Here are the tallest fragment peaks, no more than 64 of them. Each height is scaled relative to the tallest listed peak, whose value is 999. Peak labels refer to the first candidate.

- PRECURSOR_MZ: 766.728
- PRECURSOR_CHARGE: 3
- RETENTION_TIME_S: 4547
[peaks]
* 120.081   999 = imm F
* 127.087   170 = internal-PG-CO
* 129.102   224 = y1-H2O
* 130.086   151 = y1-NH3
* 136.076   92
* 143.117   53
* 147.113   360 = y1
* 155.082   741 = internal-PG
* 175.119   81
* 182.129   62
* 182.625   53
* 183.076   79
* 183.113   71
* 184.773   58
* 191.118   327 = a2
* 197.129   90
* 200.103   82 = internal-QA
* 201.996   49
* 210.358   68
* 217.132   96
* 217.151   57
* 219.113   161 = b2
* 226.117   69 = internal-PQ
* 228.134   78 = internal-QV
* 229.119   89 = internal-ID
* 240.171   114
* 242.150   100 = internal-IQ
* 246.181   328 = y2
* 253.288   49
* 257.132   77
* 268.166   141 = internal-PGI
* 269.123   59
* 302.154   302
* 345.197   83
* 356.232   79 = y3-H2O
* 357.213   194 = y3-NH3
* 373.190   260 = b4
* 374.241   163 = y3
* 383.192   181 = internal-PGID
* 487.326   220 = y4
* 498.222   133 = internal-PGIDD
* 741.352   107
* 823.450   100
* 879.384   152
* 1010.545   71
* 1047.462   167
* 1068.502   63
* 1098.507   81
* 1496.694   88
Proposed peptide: FAPGIDDSRPQAAEQVEIQVK [high, 90%]
Formula: C100H160N28O34 | Explained intensity: 68% | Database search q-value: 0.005 | Taxon: Proteus mirabilis | Precursor neutral mass: 2297.162 Da | Order not shown by the fragments: F1-A2, P3-G4, I5-E17

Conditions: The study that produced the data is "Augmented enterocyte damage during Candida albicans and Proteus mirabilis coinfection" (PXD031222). Species listed for the study: Candida albicans and Proteus mirabilis HI4320. The sample: strain: HI4320; medium: KBM cell culture medium; treatment: none (unconditioned medium); time: 5 h. Digestion of the proteins employed trypsin. Analysis was carried out on Q Exactive HF.